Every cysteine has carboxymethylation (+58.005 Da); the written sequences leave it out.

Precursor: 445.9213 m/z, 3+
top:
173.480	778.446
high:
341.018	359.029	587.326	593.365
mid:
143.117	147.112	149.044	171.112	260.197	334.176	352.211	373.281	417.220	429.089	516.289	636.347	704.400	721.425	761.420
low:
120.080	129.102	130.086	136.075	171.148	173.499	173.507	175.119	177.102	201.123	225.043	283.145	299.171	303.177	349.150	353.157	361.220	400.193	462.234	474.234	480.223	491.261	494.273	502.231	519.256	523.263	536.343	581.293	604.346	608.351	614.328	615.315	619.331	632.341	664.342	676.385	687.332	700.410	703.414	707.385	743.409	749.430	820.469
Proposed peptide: TNHLGLLAVNQR [near certain]
Theoretical neutral mass: 1334.7419 Da; Mass error: +0.1 ppm; Intensity explained: 17%; Backbone bonds with an ion: 8 of 11; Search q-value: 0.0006; Order taken from the database: T1-H3, L4-G5
Matched peaks: 175.119 is y_1 | 303.177 is y_2 | 417.220 is y_3 | 516.289 is y_4 | 587.326 is y_5 | 700.410 is y_6 | 353.157 is b_3 | 523.263 is b_5 | 636.347 is b_6 | 749.430 is b_7 | 820.469 is b_8 | 400.193 is y_3-NH3 | 608.351 is a_6
Probable co-eluting peptide: IGQGYLIK [z=2] - 147.112 is y_1 | 171.112 is b_2 | 260.197 is y_2 | 299.171 is b_3 | 373.281 is y_3 | 519.256 is b_5 | 536.343 is y_4 | 593.365 is y_5 | 632.341 is b_6 | 721.425 is y_6 | 778.446 is y_7

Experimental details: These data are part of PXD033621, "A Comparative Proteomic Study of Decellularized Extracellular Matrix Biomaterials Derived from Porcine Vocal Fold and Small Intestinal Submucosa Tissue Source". The specimen is from Sus scrofa. Recorded for this sample: material: small intestinal submucosa; treatment: decellularized (commercial). Digestion enzyme: trypsin. Recorded on Orbitrap Fusion.